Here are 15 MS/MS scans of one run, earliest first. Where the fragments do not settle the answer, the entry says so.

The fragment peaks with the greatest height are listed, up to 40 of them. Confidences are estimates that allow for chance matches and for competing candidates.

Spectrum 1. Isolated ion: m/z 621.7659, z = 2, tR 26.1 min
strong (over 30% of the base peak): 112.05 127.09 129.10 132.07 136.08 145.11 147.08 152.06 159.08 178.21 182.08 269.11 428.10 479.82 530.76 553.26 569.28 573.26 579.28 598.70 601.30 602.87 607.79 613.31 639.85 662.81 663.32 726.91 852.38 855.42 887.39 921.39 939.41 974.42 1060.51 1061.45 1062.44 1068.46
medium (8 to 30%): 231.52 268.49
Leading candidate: SSESPRGADSSY (prob. 0.95)
From protein: Pleckstrin homology domain-containing family A member 6 (PLEKHA6, Q9Y2H5) | Taxon: Homo sapiens
Fragment annotation:
182.08 → y(1)
269.11 → y(2)
852.38 → y(8)
939.41 → y(9)
1068.46 → y(10)
887.39 → b(9)
974.42 → b(10)
1061.45 → b(11)
147.08 → a(2)
136.08 → imm(Y)

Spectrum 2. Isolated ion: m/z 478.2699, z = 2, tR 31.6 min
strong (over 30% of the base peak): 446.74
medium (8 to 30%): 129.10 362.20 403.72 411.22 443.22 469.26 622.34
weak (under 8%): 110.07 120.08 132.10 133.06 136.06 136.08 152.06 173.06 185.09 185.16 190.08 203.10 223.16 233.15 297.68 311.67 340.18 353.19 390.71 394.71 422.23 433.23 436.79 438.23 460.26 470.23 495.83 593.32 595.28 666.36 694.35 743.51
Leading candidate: NTRLHTTL (prob. 0.40)
Fragment annotation:
132.10 → y(1)
233.15 → y(2)
622.34 → b(5)
311.67 → b(5)(2+)
362.20 → b(6)(2+)
353.19 → b(6)-18(2+)
403.72 → b(7)-18(2+)
469.26 → parent-18(2+)
110.07 → imm(H)

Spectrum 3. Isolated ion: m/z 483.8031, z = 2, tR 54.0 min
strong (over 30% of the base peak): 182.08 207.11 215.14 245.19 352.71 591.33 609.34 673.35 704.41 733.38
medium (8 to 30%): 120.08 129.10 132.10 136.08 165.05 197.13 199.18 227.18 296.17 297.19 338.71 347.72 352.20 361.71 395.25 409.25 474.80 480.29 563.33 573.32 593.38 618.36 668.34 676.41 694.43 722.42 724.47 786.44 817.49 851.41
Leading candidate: EIKTHILL (prob. 0.85)
From protein: Protein disulfide-isomerase (P4HB, P07237) | Taxon: Homo sapiens
Fragment annotation:
132.10 → y(1)
245.19 → y(2)
724.47 → y(6)
609.34 → b(5)
722.42 → b(6)
361.71 → b(6)(2+)
227.18 → y(2)-18
591.33 → b(5)-18
296.17 → b(5)-18(2+)
704.41 → b(6)-18
352.71 → b(6)-18(2+)
817.49 → b(7)-18
409.25 → b(7)-18(2+)
215.14 → a(2)
694.43 → a(6)
474.80 → parent-18(2+)
352.20 → internal THI
480.29 → internal IKTH

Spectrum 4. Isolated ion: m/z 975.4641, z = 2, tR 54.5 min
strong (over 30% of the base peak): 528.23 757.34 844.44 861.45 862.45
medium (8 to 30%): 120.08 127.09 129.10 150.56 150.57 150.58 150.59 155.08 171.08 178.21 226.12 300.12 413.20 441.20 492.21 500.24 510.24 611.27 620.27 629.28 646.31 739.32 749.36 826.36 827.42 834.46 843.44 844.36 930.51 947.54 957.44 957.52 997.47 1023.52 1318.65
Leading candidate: no peptide assigned

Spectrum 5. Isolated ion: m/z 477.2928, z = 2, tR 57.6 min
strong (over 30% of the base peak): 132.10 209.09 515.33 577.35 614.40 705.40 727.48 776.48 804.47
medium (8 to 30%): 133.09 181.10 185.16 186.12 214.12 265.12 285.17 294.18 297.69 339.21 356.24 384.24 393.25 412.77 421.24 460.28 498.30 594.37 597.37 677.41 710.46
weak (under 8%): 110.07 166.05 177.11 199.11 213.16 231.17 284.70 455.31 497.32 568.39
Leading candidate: EPLVRQVL (prob. 0.99)
From protein: Transcription elongation factor SPT6 (SUPT6H, Q7KZ85) | Taxon: Homo sapiens
Fragment annotation:
132.10 → y(1)
231.17 → y(2)
515.33 → y(4)
614.40 → y(5)
727.48 → y(6)
412.77 → y(7)(2+)
213.16 → y(2)-18
497.32 → y(4)-18
498.30 → y(4)-17
597.37 → y(5)-17
710.46 → y(6)-17
209.09 → b(2)-18
421.24 → b(4)-18
577.35 → b(5)-18
705.40 → b(6)-18
804.47 → b(7)-18
199.11 → a(2)
285.17 → internal RQ
384.24 → internal VRQ
594.37 → internal PLVRQ

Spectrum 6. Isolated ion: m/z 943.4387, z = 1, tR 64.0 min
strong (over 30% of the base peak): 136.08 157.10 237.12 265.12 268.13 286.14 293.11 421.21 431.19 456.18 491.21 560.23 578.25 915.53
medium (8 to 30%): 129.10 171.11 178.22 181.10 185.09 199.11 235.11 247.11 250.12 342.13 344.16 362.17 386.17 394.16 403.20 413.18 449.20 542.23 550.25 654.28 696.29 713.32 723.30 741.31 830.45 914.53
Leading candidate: SPTYEYAL (prob. 0.95)
From protein: Legumain (LGMN, Q99538) | Taxon: Homo sapiens
Fragment annotation:
185.09 → b(2)
286.14 → b(3)
449.20 → b(4)
578.25 → b(5)
741.31 → b(6)
431.19 → b(4)-18
560.23 → b(5)-18
723.30 → b(6)-18
157.10 → a(2)
421.21 → a(4)
550.25 → a(5)
713.32 → a(6)
344.16 → internal PTY-18
362.17 → internal PTY
394.16 → internal TYE
456.18 → internal YEY
491.21 → internal PTYE
654.28 → internal PTYEY
136.08 → imm(Y)

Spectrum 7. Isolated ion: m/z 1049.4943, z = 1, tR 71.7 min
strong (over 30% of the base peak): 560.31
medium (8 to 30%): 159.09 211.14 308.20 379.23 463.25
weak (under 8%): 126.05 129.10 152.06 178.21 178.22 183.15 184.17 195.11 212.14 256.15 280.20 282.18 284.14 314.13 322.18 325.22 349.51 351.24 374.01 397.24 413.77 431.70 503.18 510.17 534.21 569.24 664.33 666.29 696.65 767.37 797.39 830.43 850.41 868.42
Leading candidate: WSDTPPLAY (prob. 0.85)
From protein: L-fucose kinase (FCSK, Q8N0W3) | Taxon: Homo sapiens
Fragment annotation:
463.25 → y(4)
560.31 → y(5)
797.39 → b(7)
868.42 → b(8)
569.24 → b(5)-18
666.29 → b(6)-18
850.41 → b(8)-18
183.15 → internal PL-28
195.11 → internal PP
211.14 → internal PL
282.18 → internal PLA
308.20 → internal PPL
314.13 → internal DTP
379.23 → internal PPLA
159.09 → imm(W)

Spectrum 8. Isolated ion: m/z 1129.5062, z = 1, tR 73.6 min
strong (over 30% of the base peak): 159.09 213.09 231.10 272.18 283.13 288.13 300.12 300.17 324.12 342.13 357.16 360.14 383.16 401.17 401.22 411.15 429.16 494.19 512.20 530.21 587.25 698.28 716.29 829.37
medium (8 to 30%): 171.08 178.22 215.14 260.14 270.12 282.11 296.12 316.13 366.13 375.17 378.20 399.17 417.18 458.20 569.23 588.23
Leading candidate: ETESTWLTY (prob. 0.90)
From protein: Brain and acute leukemia cytoplasmic protein (BAALC, Q8WXS3) | Taxon: Homo sapiens
Fragment annotation:
283.13 → y(2)
231.10 → b(2)
360.14 → b(3)
378.20 → y(3)-18
429.16 → b(4)-18
530.21 → b(5)-18
716.29 → b(6)-18
829.37 → b(7)-18
357.16 → internal STW-18
375.17 → internal STW
401.22 → internal TWL
159.09 → imm(W)

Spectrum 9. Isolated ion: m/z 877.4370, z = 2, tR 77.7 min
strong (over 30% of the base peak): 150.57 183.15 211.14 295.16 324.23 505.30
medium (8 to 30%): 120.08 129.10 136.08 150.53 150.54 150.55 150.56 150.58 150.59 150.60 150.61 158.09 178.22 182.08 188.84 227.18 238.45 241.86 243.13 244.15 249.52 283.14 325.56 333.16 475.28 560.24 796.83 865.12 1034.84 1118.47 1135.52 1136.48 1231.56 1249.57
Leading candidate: NAFEESKDNTIPLLY (prob. 0.90)
From protein: Centrosomal protein 20 (CEP20, Q96NB1) | Taxon: Homo sapiens
Fragment annotation:
182.08 → y(1)
295.16 → y(2)
505.30 → y(4)
333.16 → b(3)
1136.48 → b(10)
1249.57 → b(11)
1118.47 → b(10)-18
1231.56 → b(11)-18
158.09 → a(2)
324.23 → internal IPL
120.08 → imm(F)
136.08 → imm(Y)

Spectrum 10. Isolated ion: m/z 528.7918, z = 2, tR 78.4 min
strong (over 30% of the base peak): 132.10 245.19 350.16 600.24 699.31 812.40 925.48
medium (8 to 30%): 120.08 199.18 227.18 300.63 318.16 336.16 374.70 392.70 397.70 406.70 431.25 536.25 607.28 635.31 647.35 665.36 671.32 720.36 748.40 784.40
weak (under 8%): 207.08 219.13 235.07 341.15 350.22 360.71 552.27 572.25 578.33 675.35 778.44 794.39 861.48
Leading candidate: M(ox)SDLHVLLL (prob. 0.99)
From protein: Factor VII-activating protease (HABP2, Q14520) | Taxon: Homo sapiens
Fragment annotation:
132.10 → y(1)
245.19 → y(2)
235.07 → b(2)
600.24 → b(5)
300.63 → b(5)(2+)
699.31 → b(6)
350.16 → b(6)(2+)
812.40 → b(7)
406.70 → b(7)(2+)
925.48 → b(8)
227.18 → y(2)-18
536.25 → b(5)-64
635.31 → b(6)-64
341.15 → b(6)-18(2+)
748.40 → b(7)-64
794.39 → b(7)-18
397.70 → b(7)-18(2+)
861.48 → b(8)-64
207.08 → a(2)
572.25 → a(5)
671.32 → a(6)
784.40 → a(7)
350.22 → internal LHV

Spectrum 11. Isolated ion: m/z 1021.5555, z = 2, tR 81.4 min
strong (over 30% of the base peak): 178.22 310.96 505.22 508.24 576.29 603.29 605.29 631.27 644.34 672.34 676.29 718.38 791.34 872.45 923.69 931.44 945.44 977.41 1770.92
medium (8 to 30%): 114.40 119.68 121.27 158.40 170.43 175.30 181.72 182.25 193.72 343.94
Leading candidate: unknown

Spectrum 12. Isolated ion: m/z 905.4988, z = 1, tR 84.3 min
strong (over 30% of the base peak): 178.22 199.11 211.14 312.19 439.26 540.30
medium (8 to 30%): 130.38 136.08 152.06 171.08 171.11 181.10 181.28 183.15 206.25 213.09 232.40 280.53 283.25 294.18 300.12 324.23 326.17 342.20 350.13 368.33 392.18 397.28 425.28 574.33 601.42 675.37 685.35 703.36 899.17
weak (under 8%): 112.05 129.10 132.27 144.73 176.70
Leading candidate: TPLLDYAL (prob. 0.90)
From protein: ATP-citrate synthase (ACLY, P53396) | Taxon: Homo sapiens
Fragment annotation:
199.11 → b(2)
312.19 → b(3)
425.28 → b(4)
540.30 → b(5)
703.36 → b(6)
685.35 → b(6)-18
171.11 → a(2)
397.28 → a(4)
675.37 → a(6)
324.23 → internal PLL
342.20 → internal LLD
350.13 → internal DYA
392.18 → internal LDY
439.26 → internal PLLD
136.08 → imm(Y)

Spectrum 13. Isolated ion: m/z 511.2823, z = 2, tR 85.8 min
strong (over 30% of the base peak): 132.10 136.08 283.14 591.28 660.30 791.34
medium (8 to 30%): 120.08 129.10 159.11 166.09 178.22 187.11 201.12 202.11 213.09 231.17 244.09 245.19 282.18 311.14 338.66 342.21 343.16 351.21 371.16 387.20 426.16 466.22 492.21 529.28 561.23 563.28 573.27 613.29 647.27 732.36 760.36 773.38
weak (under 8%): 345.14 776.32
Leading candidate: FTDQVLSVL (prob. 0.90)
From protein: Apolipoprotein C-II (APOC2, P02655) | Taxon: Homo sapiens
Fragment annotation:
132.10 → y(1)
231.17 → y(2)
492.21 → b(4)
591.28 → b(5)
573.27 → b(5)-18
773.38 → b(7)-18
563.28 → a(5)
343.16 → internal DQV
345.14 → internal TDQ
120.08 → imm(F)

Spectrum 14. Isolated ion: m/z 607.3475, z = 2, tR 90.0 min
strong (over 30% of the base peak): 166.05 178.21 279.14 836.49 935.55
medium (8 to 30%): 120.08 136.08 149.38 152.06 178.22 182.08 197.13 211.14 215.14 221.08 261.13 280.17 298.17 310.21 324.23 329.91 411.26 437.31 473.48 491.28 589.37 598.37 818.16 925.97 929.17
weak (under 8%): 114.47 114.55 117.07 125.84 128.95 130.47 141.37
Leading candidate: IPLILGGGDVLM(ox) (prob. 0.98)
From protein: ATP-dependent RNA helicase DDX1 (DDX1, Q92499) | Taxon: Homo sapiens
Fragment annotation:
166.05 → y(1)
279.14 → y(2)
211.14 → b(2)
324.23 → b(3)
437.31 → b(4)
836.49 → b(9)
935.55 → b(10)
215.14 → y(2)-64
261.13 → y(2)-18

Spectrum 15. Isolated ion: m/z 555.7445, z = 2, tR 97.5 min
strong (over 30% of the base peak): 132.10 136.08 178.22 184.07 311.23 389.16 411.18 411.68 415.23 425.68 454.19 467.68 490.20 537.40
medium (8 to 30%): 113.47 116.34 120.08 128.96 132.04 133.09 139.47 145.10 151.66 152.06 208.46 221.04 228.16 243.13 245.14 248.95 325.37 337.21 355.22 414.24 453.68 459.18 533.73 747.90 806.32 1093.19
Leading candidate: unknown

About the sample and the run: Source species: Homo sapiens. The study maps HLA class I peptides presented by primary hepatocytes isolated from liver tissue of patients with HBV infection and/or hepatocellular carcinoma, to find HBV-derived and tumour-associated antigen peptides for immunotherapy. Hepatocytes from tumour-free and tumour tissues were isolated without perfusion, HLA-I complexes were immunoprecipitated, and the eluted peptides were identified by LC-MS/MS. The sample: extract: HLA-I bound peptides (immunoprecipitation). Protease: none. The instrument was Orbitrap Fusion Lumos, and the fragmentation method was HCD.